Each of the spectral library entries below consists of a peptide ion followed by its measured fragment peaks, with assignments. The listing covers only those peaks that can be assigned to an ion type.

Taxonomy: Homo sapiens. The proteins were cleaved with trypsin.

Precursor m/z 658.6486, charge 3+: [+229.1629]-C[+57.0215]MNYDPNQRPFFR
104.0533: 0.06 immonium M
112.0872: 0.18 immonium R-NH3
120.0811: 0.23 immonium F
136.0759: 0.37 immonium Y
158.0920: 0.13 y1-NH3
175.1189: 0.68 y1
184.1089: 0.10 int(PN-CO)
212.1031: 0.28 int(PN)
217.1341: 0.04 int(PF-CO)
230.1704: 0.56 tag ion
245.1283: 0.12 int(PF)
305.1604: 0.05 y2-NH3
322.1880: 0.06 y2
340.1619: 0.05 int(PNQ)
362.2060: 0.26 a1
390.2005: 0.59 b1
392.1944: 0.04 int(PFF)
425.7350: 0.04 y6++
493.2466: 0.09 a2
496.2632: 0.16 int(PNQR)
521.2410: 0.23 b2
522.7737: 0.11 y8-NH3++
548.2989: 0.04 y4-H2O
549.2808: 0.13 y4-NH3
566.3089: 0.82 y4
607.2891: 0.13 a3
635.2825: 0.60 b3
705.3809: 0.12 y5-NH3
770.3500: 0.17 a4
798.3464: 0.15 b4
833.4457: 0.18 y6-NH3
896.3511: 0.10 b5-NH3
913.3749: 1.00 b5
947.4830: 0.43 y7-NH3
1044.5350: 0.25 y8-NH3
1061.5627: 0.69 y8
Confidence: very high

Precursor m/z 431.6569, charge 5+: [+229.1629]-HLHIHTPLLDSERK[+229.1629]
110.0715: 1.00 immonium H
183.1490: 0.12 int(PL-CO)
211.1445: 0.05 int(PL)
223.1556: 0.09 int(LH-CO)
230.1702: 0.39 tag ion
251.1493: 0.08 int(LH)
266.6944: 0.02 y2++
339.2338: 0.06 a1
367.2293: 0.28 b1
376.2759: 0.12 y1
515.3506: 0.03 y2-NH3
589.3771: 0.16 a3
617.3716: 0.36 b3
730.4555: 0.16 b4
748.4490: 0.15 y4
839.5235: 0.03 a5
846.4501: 0.04 y5-NH3
863.4744: 0.10 y5
867.5167: 0.05 b5
950.5505: 0.07 b6-H2O
976.5626: 0.18 y6
1089.6458: 0.10 y7
1186.7000: 0.10 y8
Confidence: very high

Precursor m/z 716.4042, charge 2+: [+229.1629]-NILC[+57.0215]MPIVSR
104.0531: 0.31 immonium M
112.0873: 0.08 immonium R-NH3
133.0429: 0.15 immonium C(cam)
158.0923: 0.19 y1-NH3
175.1188: 0.64 y1
183.1491: 0.24 int(PI-CO)
187.1075: 0.05 int(VS)
211.1447: 0.31 int(PI)
230.1698: 0.76 tag ion
245.1242: 0.20 y2-NH3
262.1504: 0.07 y2
310.2119: 0.14 int(PIV)
316.2173: 0.21 a1
344.2148: 1.00 b1
361.2186: 0.06 y3
429.3022: 0.41 a2
457.2971: 0.60 b2
554.3278: 0.17 y5-NH3
570.3812: 0.33 b3
571.3560: 0.32 y5
702.4029: 0.26 y6
730.4124: 0.86 b4
833.4583: 0.08 a5
844.4243: 0.06 b5-NH3
861.4479: 0.72 b5
862.4233: 0.23 y7
975.5105: 0.40 y8
1043.5895: 0.06 a7
1071.5951: 0.09 b7
1088.5951: 0.30 y9
Confidence: very high

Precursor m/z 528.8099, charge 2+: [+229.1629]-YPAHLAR
110.0715: 0.92 immonium H
112.0866: 0.03 immonium R-NH3
136.0748: 0.02 immonium Y
157.1094: 0.02 y1-H2O
158.0922: 0.09 y1-NH3
175.1190: 0.57 y1
223.1556: 0.04 int(HL-CO)
229.1290: 0.04 y2-NH3
230.1702: 1.00 tag ion
246.1573: 0.02 y2
251.1498: 0.13 int(HL)
306.1567: 0.21 int(PAH)
322.1870: 0.03 int(AHL)
365.2388: 0.29 a1
393.2330: 0.33 b1
419.2399: 0.11 int(PAHL)
462.2837: 0.02 a2
479.2736: 0.05 y4-NH3
490.2788: 0.14 b2
496.2968: 0.05 y4
533.3270: 0.10 a3
561.3240: 0.68 b3
567.3295: 0.04 y5
647.3577: 0.11 y6-NH3
664.3881: 0.59 y6
670.3854: 0.12 a4
698.3819: 0.42 b4
811.4620: 0.04 b5
Confidence: very high

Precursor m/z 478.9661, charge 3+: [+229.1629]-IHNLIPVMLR
104.0531: 0.01 immonium M
110.0715: 0.09 immonium H
112.0872: 0.01 immonium R-NH3
158.0923: 0.04 y1-NH3
169.1336: 0.15 int(PV-CO)
175.1190: 0.17 y1
197.1286: 0.21 int(PV)
217.1369: 0.07 int(ML-CO)
230.1702: 0.06 tag ion
231.1168: 0.01 int(VM)
240.6603: 0.22 b2++
245.1317: 0.04 int(ML)
252.1091: 0.02 int(HN)
271.1762: 0.06 y2-NH3
288.2031: 0.03 y2
308.1854: 0.02 y5++
315.2593: 0.06 a1
328.1689: 0.12 int(PVM)
343.2543: 0.17 b1
354.2240: 0.06 b4++
402.2167: 0.06 y3-NH3
419.2439: 0.08 y3
441.2527: 0.02 int(IPVM)
452.3186: 0.05 a2
501.2819: 0.01 y4-NH3
518.3126: 0.09 y4
566.3617: 0.05 a3
594.3560: 1.00 b3
598.3385: 0.06 y5-NH3
615.3647: 0.67 y5
679.4464: 0.04 a4
707.4402: 0.07 b4
728.4484: 0.05 y6
Confidence: very high

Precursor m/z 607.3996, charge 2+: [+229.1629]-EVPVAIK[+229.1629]
169.1340: 0.04 int(VP-CO)
197.1293: 0.03 int(VP)
230.1703: 0.69 tag ion
268.1657: 0.15 int(PVA)
331.2169: 0.34 a1
359.2127: 1.00 b1
376.2755: 0.44 y1
430.2861: 0.25 a2
458.2811: 0.56 b2
489.3600: 0.22 y2
555.3348: 0.04 b3
560.3975: 0.35 y3
654.4005: 0.12 b4
725.4417: 0.14 b5
756.5193: 0.64 y5
838.5244: 0.05 b6
855.5876: 0.05 y6
Confidence: very high